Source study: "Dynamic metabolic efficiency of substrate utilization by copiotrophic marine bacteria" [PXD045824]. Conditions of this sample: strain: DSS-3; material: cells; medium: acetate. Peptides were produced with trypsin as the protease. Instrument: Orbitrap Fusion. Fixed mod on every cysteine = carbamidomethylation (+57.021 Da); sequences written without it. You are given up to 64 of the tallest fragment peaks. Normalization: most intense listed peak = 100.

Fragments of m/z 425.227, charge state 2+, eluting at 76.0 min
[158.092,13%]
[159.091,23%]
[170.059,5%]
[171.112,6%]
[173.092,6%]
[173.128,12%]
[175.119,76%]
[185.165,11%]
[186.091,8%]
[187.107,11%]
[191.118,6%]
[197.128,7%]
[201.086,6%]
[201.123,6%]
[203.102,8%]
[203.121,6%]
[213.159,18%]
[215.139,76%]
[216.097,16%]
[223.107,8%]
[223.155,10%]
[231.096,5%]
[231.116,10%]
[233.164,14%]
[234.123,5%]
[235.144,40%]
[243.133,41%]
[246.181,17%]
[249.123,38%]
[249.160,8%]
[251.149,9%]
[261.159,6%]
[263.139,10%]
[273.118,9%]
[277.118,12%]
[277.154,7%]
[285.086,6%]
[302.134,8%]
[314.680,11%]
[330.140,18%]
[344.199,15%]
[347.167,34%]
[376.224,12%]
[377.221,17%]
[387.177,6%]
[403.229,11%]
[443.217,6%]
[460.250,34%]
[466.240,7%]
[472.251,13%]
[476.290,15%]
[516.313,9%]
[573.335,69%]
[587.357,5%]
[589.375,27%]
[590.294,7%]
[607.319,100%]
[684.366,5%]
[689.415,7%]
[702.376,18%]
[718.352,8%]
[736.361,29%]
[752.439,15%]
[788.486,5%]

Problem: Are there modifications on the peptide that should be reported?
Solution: No modification to report.

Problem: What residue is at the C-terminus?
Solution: Arginine, R.

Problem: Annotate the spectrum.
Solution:
mz,ion
175.12,y(1) +R
347.17,y(3) +GD
460.25,y(4) +L
607.32,y(5) +F
736.36,y(6) +E
243.13,b(2) +LE
158.09,y(1)-NH3
273.12,y(2)-NH3
330.14,y(3)-NH3
590.29,y(5)-NH3
718.35,y(6)-H2O
215.14,a(2)
171.11,int LG
233.16,int FL-CO
261.16,int FL

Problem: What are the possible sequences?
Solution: LEFLGDR (prob. 0.99)
Probable second peptide in the scan: FEGLLDR (2+, m/z 425.23): b(2) 277.12, y(3) 403.23, y(4) 516.31, y(5) 573.34, y(6) 702.38